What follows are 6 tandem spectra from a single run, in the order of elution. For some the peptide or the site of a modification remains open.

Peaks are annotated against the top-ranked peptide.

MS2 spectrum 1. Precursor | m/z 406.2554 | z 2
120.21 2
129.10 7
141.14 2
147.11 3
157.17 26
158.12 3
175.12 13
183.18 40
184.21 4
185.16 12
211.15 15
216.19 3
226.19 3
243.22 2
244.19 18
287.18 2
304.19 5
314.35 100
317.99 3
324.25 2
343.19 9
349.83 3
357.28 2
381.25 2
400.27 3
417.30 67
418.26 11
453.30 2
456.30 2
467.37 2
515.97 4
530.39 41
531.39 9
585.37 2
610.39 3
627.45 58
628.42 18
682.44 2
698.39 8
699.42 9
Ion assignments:
ion	m/z
y1	175.12
y2	304.19
y3	417.30
y4	530.39
y5	627.45
y5++	314.35
y6	698.39
y6++	349.83
b2	185.16
y2-NH3	287.18
y3-NH3	400.27
y5-NH3	610.39
a2 or y1-H2O	157.17
y3 isotope	418.26
y4 isotope	531.39
y5 isotope	628.42
Leading candidate: LAPILER
Probability: 95%
Modifications: none
Molecular formula: C37H66N10O10
Mass error: -0.1 ppm
Protein: Phospho-2-dehydro-3-deoxyheptonate aldolase (Ccel_2880, B8I874)

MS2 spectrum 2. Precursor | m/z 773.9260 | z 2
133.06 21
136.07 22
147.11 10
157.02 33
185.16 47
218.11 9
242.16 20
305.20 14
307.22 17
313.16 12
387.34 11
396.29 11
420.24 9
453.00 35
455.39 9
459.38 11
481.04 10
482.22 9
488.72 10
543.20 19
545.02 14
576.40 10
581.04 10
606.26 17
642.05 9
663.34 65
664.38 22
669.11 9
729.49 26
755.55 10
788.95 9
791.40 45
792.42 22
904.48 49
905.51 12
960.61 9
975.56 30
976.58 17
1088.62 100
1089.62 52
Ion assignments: none
Leading candidate: no reliable match

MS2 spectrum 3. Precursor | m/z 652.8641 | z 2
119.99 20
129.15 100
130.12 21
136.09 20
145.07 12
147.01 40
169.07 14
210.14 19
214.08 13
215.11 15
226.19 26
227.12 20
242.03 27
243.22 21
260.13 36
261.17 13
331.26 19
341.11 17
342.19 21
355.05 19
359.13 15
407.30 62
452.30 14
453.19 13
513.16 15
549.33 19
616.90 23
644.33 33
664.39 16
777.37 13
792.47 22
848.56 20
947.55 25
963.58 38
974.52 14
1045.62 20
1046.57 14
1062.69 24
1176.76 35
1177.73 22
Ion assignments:
ion	m/z
y1	147.01
y2	260.13
y3	331.26
y8	792.47
y11	1062.69
b5	513.16
b10	974.52
b11	1045.62
y1-H2O	129.15
a2	215.11
precursor-H2O++	644.33
b11 isotope	1046.57
Leading candidate: ELAAKGM(ox)AVSAIK
Probability: 60%
Not ruled out: IEAAQKAIDAFK, probability 10%

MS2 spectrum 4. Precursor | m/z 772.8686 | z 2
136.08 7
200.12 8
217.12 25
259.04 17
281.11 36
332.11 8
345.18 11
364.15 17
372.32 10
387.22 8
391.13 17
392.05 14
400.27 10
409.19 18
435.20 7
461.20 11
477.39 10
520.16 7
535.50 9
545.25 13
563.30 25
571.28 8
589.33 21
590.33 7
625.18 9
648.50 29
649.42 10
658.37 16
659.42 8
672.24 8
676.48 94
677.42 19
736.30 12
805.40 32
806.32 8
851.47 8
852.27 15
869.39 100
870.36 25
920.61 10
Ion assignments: none
Leading candidate: not identified

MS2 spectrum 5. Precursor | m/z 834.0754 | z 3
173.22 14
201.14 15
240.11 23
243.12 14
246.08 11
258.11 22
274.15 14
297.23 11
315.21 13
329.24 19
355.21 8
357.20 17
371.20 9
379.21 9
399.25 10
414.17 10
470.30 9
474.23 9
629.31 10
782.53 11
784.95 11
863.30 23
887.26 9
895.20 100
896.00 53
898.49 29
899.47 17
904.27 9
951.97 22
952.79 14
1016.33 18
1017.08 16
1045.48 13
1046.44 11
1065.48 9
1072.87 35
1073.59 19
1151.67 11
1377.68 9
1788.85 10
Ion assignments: none
Leading candidate: unidentified

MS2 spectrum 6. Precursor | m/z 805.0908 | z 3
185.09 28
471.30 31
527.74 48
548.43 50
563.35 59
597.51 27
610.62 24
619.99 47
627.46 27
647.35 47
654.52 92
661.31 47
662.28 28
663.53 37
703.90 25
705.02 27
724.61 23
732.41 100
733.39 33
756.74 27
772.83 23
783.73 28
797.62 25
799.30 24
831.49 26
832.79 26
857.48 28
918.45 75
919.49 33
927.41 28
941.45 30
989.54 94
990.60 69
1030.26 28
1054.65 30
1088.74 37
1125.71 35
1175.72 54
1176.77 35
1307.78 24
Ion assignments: none
Leading candidate: no confident match

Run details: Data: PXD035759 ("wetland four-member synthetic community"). Cell pellets lysed in SDS/DTT buffer at 60 °C, TCA/acetone precipitation, filter-aided sample preparation with Trypsin/LysC digestion; 2D-LC-MS/MS, label-free, on an Orbitrap instrument. Recorded for this sample: organism: Ruminiclostridium cellulolyticum + Desulfovibrio vulgaris + Methanospirillum hungatei + Methanosaeta concilii; strain: H10 + Hildenborough + JF-1 + GP6; material: cells (quad-culture cell pellet); medium: modified VM medium with 10 g/L cellulose. Digested with trypsin. Tandem mass spectra were obtained on LTQ Orbitrap Elite by means of HCD fragmentation. Low-resolution MS/MS; allow 0.5 m/z on fragment masses.